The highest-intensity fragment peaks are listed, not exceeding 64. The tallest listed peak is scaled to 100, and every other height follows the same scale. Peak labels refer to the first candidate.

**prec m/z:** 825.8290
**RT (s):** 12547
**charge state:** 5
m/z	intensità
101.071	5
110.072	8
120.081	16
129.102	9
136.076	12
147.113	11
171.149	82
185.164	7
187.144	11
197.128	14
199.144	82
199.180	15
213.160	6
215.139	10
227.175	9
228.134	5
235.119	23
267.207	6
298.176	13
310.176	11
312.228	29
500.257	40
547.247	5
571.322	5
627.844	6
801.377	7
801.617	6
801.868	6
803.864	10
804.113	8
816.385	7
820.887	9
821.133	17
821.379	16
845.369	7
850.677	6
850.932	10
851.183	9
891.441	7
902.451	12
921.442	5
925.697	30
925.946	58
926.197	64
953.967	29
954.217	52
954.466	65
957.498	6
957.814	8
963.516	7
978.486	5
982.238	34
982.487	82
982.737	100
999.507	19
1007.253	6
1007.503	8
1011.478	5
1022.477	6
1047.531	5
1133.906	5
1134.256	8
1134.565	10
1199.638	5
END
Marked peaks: y1 +K at 147.113 | y2 +Y at 310.176 | y8 at 963.516 | y11(2+) +PPP at 627.844 | y21(2+) at 1199.638 | y30(3+) at 1133.906 | b2 +VV at 199.144 | b3 +I at 312.228 | b26(3+) at 957.498 | y1-H2O at 129.102 | a2 at 171.149 | internal-PSL at 298.176 | imm Q at 101.071 | imm H at 110.072 | imm F at 120.081 | imm Y at 136.076
Peptide candidates: {"VVILGQDPYHGPNQAHGLC(cam)FSVQRPVPPPPSLENIYK picked at isotope +1": 0.60}

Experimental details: The sample under study is from Homo sapiens. Sample details: material: cell line; strain: 59M. Enzyme: trypsin. The experiment used HCD for fragmentation.